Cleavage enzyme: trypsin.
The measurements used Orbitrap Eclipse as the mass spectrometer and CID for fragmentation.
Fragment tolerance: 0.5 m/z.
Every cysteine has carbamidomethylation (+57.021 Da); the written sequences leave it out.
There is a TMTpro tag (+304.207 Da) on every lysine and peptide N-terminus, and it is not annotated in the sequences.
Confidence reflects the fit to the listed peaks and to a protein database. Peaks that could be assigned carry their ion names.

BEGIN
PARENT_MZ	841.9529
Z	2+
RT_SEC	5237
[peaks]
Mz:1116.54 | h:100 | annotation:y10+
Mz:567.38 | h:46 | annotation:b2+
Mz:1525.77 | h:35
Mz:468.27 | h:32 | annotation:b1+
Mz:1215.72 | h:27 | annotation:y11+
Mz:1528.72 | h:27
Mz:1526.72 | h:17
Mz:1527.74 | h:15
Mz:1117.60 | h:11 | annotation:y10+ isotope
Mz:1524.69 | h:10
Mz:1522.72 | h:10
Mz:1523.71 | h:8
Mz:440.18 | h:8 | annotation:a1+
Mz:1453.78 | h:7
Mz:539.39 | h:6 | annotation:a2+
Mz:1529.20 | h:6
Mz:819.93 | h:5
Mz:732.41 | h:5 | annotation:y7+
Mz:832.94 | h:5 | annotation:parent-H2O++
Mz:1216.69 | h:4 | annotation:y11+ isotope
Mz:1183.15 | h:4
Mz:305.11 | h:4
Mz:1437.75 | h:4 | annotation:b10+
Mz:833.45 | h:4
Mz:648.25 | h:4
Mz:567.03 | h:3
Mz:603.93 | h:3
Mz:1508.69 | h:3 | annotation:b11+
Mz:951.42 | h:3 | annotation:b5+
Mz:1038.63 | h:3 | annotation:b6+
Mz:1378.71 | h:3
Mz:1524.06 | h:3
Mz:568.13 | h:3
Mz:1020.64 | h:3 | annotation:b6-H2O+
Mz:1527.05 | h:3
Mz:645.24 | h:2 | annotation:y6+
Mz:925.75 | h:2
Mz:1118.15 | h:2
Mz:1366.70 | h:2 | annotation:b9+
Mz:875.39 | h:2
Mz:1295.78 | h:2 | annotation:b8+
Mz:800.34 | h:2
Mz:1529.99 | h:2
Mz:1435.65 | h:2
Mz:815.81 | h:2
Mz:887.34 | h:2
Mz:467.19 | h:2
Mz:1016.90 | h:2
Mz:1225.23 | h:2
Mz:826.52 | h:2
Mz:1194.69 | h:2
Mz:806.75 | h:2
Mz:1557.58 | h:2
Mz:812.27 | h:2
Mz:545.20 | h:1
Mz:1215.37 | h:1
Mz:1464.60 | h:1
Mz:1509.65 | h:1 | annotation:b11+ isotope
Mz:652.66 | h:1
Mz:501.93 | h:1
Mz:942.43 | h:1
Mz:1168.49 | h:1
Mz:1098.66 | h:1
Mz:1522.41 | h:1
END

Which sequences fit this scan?
YVPWTSWAAAAR (99%)

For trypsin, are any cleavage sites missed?
Zero missed sites.

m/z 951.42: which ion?
The ion at m/z 951.42 is b5+, corresponding to the first 5 residues (YVPWT), charge 1+.

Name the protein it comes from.
Peptidase M6-like domain-containing protein (KY5_8028c, A0A291QND1), residues 282 to 293.

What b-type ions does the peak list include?
b1, b2, b5, b6, b8, b9, b10 and b11.